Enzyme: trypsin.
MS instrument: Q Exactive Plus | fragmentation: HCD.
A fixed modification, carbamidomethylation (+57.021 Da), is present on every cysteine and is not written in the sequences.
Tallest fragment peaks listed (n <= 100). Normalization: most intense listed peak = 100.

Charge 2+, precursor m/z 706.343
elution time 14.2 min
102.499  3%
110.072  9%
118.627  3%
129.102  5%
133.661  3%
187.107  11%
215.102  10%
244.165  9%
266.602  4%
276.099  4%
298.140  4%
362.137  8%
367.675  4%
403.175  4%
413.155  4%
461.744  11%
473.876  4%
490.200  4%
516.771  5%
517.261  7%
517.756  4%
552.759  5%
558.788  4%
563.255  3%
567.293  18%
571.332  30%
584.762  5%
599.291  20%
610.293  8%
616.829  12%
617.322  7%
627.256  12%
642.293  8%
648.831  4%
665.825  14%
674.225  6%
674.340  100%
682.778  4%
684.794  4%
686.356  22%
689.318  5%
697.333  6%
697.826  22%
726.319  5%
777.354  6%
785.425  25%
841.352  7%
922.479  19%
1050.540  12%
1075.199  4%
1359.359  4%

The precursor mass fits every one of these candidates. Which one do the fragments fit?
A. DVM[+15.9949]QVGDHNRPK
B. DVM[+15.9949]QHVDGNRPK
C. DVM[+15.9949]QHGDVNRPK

Candidate B: DVM[+15.9949]QHVDGNRPK. Matched b and y fragment ions: 10 for A, 16 for B and 12 for C.

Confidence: almost certain, 99%
Peak identities:
110.07	immonium H
129.10	y1-H2O
187.11	a2
215.10	b2
244.17	y2
276.10	int(M[+15.9949]Q)
298.14	b3-CH4SO
362.14	b3
461.74	y8^2
490.20	b4
516.77	y9-H2O^2
517.26	y9-NH3^2
563.26	b5-CH4SO
567.29	y10-CH4SO^2
571.33	y5
584.76	b10^2
599.29	y10^2
616.83	y11-CH4SO^2
627.26	b5
648.83	y11^2
674.34	precursor-CH4SO^2
686.36	y6
697.33	precursor-H2O^2
697.83	precursor-NH3^2
726.32	b6
777.35	b7-CH4SO
785.43	y7
841.35	b7
922.48	y8
1050.54	y9